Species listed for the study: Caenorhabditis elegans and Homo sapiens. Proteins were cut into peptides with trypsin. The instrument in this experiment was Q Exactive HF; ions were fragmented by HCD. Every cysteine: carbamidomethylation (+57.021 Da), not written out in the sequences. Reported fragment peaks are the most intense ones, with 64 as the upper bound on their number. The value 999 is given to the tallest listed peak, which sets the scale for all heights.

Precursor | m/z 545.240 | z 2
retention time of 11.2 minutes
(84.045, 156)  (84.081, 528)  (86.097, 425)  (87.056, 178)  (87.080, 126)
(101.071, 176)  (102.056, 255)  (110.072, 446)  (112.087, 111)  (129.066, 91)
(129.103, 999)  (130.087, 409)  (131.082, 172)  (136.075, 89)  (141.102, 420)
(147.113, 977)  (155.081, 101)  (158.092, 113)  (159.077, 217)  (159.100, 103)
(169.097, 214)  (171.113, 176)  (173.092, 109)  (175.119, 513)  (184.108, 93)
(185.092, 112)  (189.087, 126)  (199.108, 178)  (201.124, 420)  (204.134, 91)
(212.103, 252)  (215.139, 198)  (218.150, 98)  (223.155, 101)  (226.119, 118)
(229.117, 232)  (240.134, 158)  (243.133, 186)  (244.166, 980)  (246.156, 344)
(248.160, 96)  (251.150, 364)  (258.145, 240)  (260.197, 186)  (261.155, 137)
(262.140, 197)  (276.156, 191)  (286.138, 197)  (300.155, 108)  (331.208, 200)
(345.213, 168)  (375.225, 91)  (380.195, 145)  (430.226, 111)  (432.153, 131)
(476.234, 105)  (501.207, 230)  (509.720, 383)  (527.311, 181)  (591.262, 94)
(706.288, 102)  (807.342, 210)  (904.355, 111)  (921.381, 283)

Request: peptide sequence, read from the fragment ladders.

The precursor ion (m/z 545.240, charge 2+) has a neutral mass of 1088.465 Da.

y ions read from the C-terminal end; the starting point is water plus a proton (19.018):
y1 147.113: +128.095 = K
y2 276.156: +129.043 = E
y4 476.234: +200.078 = possibly A + E (order not shown)
y5 591.262: +115.028 = D
y6 706.288: +115.026 = D
y7 807.342: +101.054 = T
y8 921.381: +114.039 = N
Last y -> MH+ (whole peptide): 168.09 = possibly A + P (order not shown)

What the steps support is {168.09}NTDD{200.078}EK; they leave the rest open.

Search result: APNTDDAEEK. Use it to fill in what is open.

AP weighs 168.090, for the gap of 168.09.
AE weighs 200.080, for the gap of 200.078.
The peptide's calculated mass is 1088.462 Da.

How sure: firm
Peaks accounted for: {"129.10": "y1-18", "147.11": "y1", "84.08": "Imm-K-17", "141.10": "a2", "130.09": "y1-17", "509.72": "y9^2+", "921.38": "y8", "102.06": "Imm-E", "258.15": "y2-18", "501.21": "y9-17^2+", "169.10": "b2", "807.34": "y7", "276.16": "y2", "87.06": "Imm-N", "84.05": "Imm-E-18", "904.36": "y8-17", "476.23": "y4", "706.29": "y6", "591.26": "y5"}